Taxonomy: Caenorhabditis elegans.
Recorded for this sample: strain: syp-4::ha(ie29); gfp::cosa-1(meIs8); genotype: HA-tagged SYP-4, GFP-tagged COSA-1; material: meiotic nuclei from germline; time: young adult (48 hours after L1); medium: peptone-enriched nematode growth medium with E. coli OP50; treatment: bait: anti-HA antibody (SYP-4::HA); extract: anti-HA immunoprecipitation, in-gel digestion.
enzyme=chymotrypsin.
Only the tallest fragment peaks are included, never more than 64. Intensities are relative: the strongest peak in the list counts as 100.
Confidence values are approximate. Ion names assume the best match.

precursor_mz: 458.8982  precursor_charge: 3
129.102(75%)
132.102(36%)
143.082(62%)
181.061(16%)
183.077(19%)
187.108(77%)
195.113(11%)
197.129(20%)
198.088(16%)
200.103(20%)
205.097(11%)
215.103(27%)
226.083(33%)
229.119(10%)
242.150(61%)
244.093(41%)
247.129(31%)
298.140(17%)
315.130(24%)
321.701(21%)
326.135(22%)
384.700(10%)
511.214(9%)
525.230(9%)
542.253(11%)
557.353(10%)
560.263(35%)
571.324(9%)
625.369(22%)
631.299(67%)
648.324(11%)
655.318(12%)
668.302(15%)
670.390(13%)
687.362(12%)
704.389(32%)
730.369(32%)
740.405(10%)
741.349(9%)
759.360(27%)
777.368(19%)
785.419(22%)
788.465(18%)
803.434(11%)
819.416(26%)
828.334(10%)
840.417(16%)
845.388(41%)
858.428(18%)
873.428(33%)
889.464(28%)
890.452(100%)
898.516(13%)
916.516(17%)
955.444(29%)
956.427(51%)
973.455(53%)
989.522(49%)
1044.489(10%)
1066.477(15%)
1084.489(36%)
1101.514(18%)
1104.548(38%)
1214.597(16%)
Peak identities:
| m/z | ion |
|---|---|
| 132.102 | y1 |
| 704.389 | y5 |
| 819.416 | y6 |
| 890.452 | y7 |
| 989.522 | y8 |
| 1104.548 | y9 |
| 143.082 | b2 |
| 242.150 | y2-H2O |
| 687.362 | y5-NH3 |
| 873.428 | y7-NH3 |
| 1214.597 | y10-H2O |
| 315.130 | AQD internal |
| 560.263 | DRC[Carbamidomethyl]K internal |
Candidate peptides:
1. AAQDVADRC[Carbamidomethyl]KQL	99%
Chemical formula: C55H95N19O20S | Monoisotopic mass: 1373.6721 Da | Mass error: +0.5 ppm | Protein match: Small ribosomal subunit protein uS11 (rps-14, P48150) | Location: 78-89 | Precursor neutral mass: 1373.673 Da